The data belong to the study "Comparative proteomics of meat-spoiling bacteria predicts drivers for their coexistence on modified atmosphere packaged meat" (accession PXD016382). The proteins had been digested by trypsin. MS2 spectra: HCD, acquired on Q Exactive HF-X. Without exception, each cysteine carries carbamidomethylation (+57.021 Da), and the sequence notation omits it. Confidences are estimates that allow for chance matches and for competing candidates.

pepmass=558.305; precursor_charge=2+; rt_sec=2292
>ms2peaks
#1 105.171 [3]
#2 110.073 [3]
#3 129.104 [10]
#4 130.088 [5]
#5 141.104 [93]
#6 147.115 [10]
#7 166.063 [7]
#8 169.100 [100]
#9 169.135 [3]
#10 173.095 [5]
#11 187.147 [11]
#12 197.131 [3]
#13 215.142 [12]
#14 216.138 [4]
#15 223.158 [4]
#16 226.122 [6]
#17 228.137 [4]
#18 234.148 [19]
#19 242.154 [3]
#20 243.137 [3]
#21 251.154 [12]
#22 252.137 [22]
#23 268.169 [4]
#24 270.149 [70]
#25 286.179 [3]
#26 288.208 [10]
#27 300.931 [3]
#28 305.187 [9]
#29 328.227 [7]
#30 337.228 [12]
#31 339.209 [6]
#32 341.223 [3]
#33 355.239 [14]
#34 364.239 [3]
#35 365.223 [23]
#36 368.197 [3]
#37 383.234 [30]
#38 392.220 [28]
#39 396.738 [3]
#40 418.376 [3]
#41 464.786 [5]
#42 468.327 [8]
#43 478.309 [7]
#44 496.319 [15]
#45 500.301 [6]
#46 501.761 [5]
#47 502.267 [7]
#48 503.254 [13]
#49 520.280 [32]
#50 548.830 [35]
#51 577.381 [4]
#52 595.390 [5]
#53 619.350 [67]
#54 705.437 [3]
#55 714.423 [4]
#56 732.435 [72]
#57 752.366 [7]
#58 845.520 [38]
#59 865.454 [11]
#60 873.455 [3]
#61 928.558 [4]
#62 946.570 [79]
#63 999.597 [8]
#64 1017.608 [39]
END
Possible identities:
  IHIYEGDLR - 0.90
Modifications: none
Elemental formula: C50H78N14O15
Theoretical neutral mass: 1114.5771 Da
Explained intensity: 5%
Bonds covered: 4 of 8
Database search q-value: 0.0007
Neutral mass: 1114.595 Da
Residues whose order the peaks leave open: Y4-D7, L8-R9
Assignments:
288.21: y(2)
752.37: y(6)
865.45: y(7)
501.76: y(8)^2
251.15: b(2)
364.24: b(3)
223.16: a(2)
110.07: imm H